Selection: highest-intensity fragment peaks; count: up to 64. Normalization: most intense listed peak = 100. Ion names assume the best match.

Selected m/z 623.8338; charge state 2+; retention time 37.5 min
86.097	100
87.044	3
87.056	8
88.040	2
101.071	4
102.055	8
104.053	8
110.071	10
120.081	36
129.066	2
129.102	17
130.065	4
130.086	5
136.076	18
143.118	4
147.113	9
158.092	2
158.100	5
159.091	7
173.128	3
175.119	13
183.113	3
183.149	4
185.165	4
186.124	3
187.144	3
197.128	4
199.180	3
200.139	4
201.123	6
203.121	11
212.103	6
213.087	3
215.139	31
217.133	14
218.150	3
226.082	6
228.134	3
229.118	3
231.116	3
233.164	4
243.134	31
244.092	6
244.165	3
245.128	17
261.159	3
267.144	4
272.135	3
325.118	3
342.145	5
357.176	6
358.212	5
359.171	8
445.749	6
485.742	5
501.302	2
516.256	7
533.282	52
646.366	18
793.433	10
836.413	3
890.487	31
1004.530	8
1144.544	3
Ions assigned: y1 = 175.119; y4 = 533.282; y5 = 646.366; y6 = 793.433; y7 = 890.487; y7(2+) = 445.749; y8 = 1004.530; b2 = 243.134; b3 = 357.176; y1-NH3 = 158.092; y2-NH3 = 272.135; y4-NH3 = 516.256; a2 = 215.139; internal-NP = 212.103; internal-PF-CO = 217.133; internal-EN-H2O = 226.082; internal-FI-CO = 233.164; internal-EN = 244.092; internal-PF = 245.128; internal-FI = 261.159; internal-PFI = 358.212; internal-NPF = 359.171; immonium L/I = 86.097; immonium N = 87.056; immonium E = 102.055; immonium F = 120.081
ID: IENPFIPFNR (prob. 0.60); else LENPFIPFNR (prob. 0.20); else IENPFLPFNR (prob. 0.20)
Neutral mass: 1245.653 Da

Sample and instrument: The peptides come from proteins digested with trypsin. Instrument: Q Exactive; fragmentation: HCD.